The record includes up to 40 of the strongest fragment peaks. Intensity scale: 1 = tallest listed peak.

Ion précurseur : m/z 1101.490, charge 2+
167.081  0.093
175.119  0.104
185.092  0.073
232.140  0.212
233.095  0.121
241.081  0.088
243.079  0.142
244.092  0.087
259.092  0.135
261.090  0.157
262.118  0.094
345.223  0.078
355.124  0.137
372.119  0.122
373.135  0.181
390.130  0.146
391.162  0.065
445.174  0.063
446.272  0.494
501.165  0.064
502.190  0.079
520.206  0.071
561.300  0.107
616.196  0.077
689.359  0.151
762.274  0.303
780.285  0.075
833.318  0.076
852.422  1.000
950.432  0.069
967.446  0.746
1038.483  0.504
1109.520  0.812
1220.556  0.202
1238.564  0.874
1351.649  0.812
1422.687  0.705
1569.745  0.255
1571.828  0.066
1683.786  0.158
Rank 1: EMEENFALEAAN[Deamidated]YQDTIGR (very strong, 99%)
PTMs: deamidation on N12; Calculated mass: 2200.9583 Da; Intensity explained: 95%; Bond coverage: 17 of 18; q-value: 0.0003; Source protein: Vimentin (Vim, P31000); Position in protein: 346-364; Organism: Rattus norvegicus; Neutral mass: 2200.965 Da; Order taken from the database: E1-M2
Identified fragments:
167.081  0.093 unassigned
175.119  0.104 y1
185.092  0.073 unassigned
232.140  0.212 y2
233.095  0.121 a2
241.081  0.088 internal EE-H2O
243.079  0.142 b2-H2O
244.092  0.087 internal EN
259.092  0.135 internal EE
261.090  0.157 b2
262.118  0.094 internal NF
345.223  0.078 y3
355.124  0.137 internal EEN-H2O
372.119  0.122 b3-H2O
373.135  0.181 internal EEN
390.130  0.146 b3
391.162  0.065 internal ENF
445.174  0.063 unassigned
446.272  0.494 y4
501.165  0.064 b4-H2O
502.190  0.079 unassigned
520.206  0.071 internal EENF
561.300  0.107 y5
616.196  0.077 b5-NH3
689.359  0.151 y6
762.274  0.303 b6-H2O
780.285  0.075 b6
833.318  0.076 b7-H2O
852.422  1.000 y7
950.432  0.069 unassigned
967.446  0.746 y8
1038.483  0.504 y9
1109.520  0.812 y10
1220.556  0.202 y11-H2O
1238.564  0.874 y11
1351.649  0.812 y12
1422.687  0.705 y13
1569.745  0.255 y14
1571.828  0.066 unassigned
1683.786  0.158 y15

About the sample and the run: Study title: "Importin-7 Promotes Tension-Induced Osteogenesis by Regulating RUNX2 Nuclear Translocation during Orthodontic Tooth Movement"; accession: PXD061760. This sample is of Rattus norvegicus origin. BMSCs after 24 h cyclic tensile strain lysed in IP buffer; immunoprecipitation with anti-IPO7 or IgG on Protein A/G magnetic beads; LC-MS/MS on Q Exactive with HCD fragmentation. Sample details: material: bone marrow mesenchymal stem cells (lysate); pull-down: IgG control; extract: immunoprecipitate. Peptides were produced with trypsin as the protease. Instrument = Q Exactive. Multiply charged fragments may be listed at their singly charged m/z, since the data were charge-deconvoluted.